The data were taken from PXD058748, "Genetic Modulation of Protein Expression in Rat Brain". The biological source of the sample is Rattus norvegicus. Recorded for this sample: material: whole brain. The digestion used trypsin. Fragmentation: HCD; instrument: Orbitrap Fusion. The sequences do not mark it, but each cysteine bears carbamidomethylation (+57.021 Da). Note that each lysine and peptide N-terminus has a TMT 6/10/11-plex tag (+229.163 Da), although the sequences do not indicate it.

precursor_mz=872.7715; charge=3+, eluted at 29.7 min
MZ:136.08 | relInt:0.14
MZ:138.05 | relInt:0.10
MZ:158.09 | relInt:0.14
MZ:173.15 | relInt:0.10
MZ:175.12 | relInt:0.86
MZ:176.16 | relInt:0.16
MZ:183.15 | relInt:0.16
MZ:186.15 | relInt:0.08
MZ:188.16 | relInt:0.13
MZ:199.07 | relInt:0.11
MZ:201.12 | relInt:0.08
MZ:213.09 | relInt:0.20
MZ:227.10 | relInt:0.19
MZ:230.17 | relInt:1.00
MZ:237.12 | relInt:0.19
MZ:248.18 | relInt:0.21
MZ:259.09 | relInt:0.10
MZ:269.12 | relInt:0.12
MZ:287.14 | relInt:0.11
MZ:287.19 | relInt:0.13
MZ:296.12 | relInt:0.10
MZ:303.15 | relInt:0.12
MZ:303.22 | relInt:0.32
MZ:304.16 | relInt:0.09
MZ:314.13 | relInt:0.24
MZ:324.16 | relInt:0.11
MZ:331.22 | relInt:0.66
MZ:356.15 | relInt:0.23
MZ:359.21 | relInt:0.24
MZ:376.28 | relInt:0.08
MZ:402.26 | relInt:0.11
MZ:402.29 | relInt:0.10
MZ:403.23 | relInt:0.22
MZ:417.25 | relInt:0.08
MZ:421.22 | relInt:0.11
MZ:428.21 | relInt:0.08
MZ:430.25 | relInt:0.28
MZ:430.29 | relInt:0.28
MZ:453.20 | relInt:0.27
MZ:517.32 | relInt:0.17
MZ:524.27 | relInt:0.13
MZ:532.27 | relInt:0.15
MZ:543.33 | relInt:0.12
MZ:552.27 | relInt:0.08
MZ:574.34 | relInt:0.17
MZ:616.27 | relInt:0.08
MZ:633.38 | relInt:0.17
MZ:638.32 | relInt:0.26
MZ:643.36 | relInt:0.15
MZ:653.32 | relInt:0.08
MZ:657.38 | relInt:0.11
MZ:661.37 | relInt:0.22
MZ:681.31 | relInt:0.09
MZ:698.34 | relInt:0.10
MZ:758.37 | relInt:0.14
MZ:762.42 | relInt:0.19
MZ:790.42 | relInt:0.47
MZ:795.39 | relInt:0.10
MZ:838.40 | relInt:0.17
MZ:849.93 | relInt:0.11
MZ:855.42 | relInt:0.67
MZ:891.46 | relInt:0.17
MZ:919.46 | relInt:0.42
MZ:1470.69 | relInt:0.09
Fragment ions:
| m/z | ion |
|---|---|
| 175.12 | y1 +R |
| 304.16 | y2 +E |
| 403.23 | y3 +V |
| 532.27 | y4 +E |
| 758.37 | y6 +PE |
| 855.42 | y7 +P |
| 428.21 | y7²⁺ |
| 638.32 | y10²⁺ +TYR |
| 331.22 | b1 +T |
| 430.29 | b2 +V |
| 517.32 | b3 +S |
| 574.34 | b4 +G |
| 661.37 | b5 +S |
| 790.42 | b6 +E |
| 919.46 | b7 +E |
| 158.09 | y1-NH3 |
| 287.14 | y2-NH3 |
| 838.40 | y7-NH3 |
| 1470.69 | y12-NH3 |
| 643.36 | b5-H2O |
| 303.22 | a1 |
| 402.29 | a2 |
| 633.38 | a5 |
| 762.42 | a6 |
| 891.46 | a7 |
| 213.09 | internal-PD |
| 227.10 | internal-EP |
| 259.09 | internal-EE |
| 296.12 | internal-PDT-H2O |
| 314.13 | internal-PDT |
| 324.16 | internal-PPE |
| 356.15 | internal-EEP |
| 421.22 | internal-TYR |
| 453.20 | internal-PPEE |
| 524.27 | internal-PLPDT |
| 552.27 | internal-PPEEV |
| 681.31 | internal-PPEEVE |
| 136.08 | imm(Y) |
| 230.17 | intact tag |
Match: TVSGSEEPLPDTYRPPEEVER
Conf.: firm, 99%
Modifications: only the fixed ones
Calculated mass: 2615.2918 Da
Bonds covered: 14 of 20
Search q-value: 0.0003